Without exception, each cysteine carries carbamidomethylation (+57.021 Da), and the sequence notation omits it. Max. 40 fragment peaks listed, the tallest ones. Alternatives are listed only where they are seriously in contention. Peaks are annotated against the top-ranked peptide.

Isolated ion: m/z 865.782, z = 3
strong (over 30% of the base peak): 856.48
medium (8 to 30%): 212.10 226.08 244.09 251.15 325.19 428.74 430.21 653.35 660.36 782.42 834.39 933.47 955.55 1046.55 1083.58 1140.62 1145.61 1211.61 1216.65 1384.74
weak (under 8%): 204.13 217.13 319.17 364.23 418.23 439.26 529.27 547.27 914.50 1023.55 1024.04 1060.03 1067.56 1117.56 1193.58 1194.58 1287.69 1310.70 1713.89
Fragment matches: y2 (204.13), y4 (418.23), y5 (547.27), y6 (660.36), y8 (856.48), y8^2 (428.74), y9 (955.55), y11 (1140.62), y12 (1287.69), y13 (1384.74), y16 (1713.89), y20^2 (1083.58), b2 (244.09), b2-H2O (226.08), b10-H2O (1193.58), int PN (212.10), int PNI (325.19), int PFGQ (430.21), int PVLE (439.26), int PFGQV (529.27), int PVLEVD (653.35), b10-H2O 13C (1194.58)
Best match: ENWPNIKPTMPFGQVPVLEVDGK (0.99)
Calculated monoisotopic mass: 2594.3203 Da | Intensity explained: 64% | Backbone bonds with an ion: 12 of 22 | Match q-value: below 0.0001 | Taxon: Nasonia vitripennis | Observed mass: 2594.324 Da | Order not fixed by the main ion series: E1-N2, P4-K7, P8-M10, G13-Q14, P16-V17, V20-D21, G22-K23

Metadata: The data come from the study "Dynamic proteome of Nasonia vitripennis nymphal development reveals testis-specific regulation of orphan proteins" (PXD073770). In terms of species, the sample is from Nasonia vitripennis. Proteolysis: trypsin. Spectrometer: Q Exactive HF.